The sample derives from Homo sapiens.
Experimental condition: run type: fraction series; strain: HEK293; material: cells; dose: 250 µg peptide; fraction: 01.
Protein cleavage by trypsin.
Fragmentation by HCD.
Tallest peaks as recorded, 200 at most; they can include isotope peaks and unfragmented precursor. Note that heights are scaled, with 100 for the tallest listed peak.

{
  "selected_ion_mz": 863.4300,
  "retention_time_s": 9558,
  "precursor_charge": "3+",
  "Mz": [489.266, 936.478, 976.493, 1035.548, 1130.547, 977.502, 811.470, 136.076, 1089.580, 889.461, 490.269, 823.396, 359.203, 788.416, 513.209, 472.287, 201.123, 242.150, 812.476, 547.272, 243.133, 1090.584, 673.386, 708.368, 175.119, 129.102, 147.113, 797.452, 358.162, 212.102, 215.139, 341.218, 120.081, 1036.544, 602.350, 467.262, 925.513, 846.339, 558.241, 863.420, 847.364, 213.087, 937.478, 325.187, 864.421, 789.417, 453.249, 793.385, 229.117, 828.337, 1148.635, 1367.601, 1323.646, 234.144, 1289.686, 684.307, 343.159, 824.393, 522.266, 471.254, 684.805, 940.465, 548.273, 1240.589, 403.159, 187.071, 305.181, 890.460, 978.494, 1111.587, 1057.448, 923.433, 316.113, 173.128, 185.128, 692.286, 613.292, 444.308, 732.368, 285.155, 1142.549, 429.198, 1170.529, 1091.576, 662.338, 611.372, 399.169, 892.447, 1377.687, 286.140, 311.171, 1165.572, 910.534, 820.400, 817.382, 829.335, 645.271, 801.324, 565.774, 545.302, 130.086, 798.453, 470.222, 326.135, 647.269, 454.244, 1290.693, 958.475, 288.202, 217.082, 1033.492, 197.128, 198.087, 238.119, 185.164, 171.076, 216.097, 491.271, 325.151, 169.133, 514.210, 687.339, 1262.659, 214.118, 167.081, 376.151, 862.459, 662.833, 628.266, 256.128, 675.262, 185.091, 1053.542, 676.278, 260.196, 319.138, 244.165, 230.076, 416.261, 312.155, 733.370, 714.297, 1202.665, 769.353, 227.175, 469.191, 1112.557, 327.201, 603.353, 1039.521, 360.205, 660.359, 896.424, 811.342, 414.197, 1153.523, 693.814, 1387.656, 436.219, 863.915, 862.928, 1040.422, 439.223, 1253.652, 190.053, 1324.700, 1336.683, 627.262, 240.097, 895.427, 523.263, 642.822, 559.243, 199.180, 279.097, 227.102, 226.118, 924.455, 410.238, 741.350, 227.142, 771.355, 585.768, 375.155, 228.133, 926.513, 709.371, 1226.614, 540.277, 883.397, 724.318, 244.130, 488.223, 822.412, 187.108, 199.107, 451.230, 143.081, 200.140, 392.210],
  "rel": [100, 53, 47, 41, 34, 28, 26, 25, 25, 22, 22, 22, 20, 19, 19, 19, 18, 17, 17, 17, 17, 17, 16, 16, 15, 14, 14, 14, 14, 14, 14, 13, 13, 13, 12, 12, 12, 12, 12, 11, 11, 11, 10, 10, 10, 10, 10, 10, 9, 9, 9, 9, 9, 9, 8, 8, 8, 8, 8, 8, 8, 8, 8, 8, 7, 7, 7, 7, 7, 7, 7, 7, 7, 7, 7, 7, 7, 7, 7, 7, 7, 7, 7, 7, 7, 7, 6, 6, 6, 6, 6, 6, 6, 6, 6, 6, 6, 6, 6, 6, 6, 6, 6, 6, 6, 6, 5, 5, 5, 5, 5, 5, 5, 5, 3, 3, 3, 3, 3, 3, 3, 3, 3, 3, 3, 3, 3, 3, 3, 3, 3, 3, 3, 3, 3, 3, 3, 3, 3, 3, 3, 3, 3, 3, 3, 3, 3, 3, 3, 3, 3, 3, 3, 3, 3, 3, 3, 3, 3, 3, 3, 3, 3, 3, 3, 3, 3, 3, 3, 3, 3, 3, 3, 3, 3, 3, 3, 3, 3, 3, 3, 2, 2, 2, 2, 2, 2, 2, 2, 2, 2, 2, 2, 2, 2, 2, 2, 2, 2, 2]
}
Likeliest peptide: LEDAESSNPNLQSLLSTDALPSASK isolated at M+1
Estimated probability: 90%
Theoretical neutral mass: 2586.2661 Da
Share of listed intensity explained: 36%
Source protein: Histone chaperone ASF1A (ASF1A, Q9Y294)
Protein positions: 160-184
Taxon: Homo sapiens
Precursor neutral mass: 2587.268 Da (M+1 peak)
Residues the ladder does not order: L1-E2, S7-N8, P9-N10
Peak labels:
* 129.102 = y(1)-H2O
* 130.086 = y(1)-NH3
* 147.113 = y(1)
* 215.139 = a(2)
* 234.144 = y(2)
* 238.119 = int. PSA-H2O
* 243.133 = b(2)
* 256.128 = int. PSA
* 305.181 = y(3)
* 316.113 = int. EDA
* 325.187 = int. PNL
* 343.159 = int. PSAS
* 358.162 = b(3)
* 392.210 = y(4)
* 429.198 = b(4)
* 471.254 = y(5)-H2O
* 489.266 = y(5)
* 490.269 = y(5) 13C
* 491.271 = y(5) 13C2
* 540.277 = int. PNLQS
* 558.241 = b(5)
* 559.243 = b(5) 13C
* 602.350 = y(6)
* 603.353 = y(6) 13C
* 627.262 = b(6)-H2O
* 628.266 = b(6)-H2O 13C
* 645.271 = b(6)
* 673.386 = y(7)
* 714.297 = b(7)-H2O
* 788.416 = y(8)
* 789.417 = y(8) 13C
* 828.337 = b(8)-H2O
* 829.335 = b(8)-H2O 13C
* 846.339 = b(8)
* 889.461 = y(9)
* 890.460 = y(9) 13C
* 958.475 = y(10)-H2O
* 976.493 = y(10)
* 977.502 = y(10) 13C
* 1040.422 = b(10)-NH3
* 1057.448 = b(10)
* 1089.580 = y(11)
* 1090.584 = y(11) 13C
* 1170.529 = b(11)
* 1202.665 = y(12)
* 1289.686 = y(13)
* 1290.693 = y(13) 13C
* 1367.601 = b(13)-H2O